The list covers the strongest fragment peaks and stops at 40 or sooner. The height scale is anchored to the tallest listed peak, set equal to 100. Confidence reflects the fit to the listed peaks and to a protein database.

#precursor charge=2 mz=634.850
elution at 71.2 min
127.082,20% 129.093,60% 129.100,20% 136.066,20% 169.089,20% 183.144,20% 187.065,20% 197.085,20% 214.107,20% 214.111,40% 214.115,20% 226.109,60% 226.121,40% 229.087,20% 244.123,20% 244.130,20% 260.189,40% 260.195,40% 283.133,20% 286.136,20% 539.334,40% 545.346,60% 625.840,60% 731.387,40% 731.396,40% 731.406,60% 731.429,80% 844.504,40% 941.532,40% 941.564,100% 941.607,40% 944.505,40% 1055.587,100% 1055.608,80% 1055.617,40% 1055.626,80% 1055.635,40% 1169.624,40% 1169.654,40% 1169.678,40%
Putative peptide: VNGGPLGEGLDKL
Assignment confidence: strong, 85%
PTMs: none
Share of listed intensity explained: 20%
Cleavages seen: 5 of 12
Protein: Chlorophyll a-b binding protein, chloroplastic (LhcII-4, Q93VE0)
Neutral mass: 1267.685 Da
Order not shown by the fragments: P5-L6, G7-D11, K12-L13
Fragment ions: b2 at 214.115, y2 at 260.195, parent-H2O++ at 625.840, y7 at 731.396, y9 at 941.532, y11 at 1055.587, y12 at 1169.624

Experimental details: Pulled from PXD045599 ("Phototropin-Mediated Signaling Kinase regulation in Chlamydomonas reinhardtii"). Sample: Chlamydomonas reinhardtii. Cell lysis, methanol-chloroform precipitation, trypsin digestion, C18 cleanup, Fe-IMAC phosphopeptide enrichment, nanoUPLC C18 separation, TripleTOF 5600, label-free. The digest was prepared with trypsin. Analysis was carried out on TripleTOF 5600.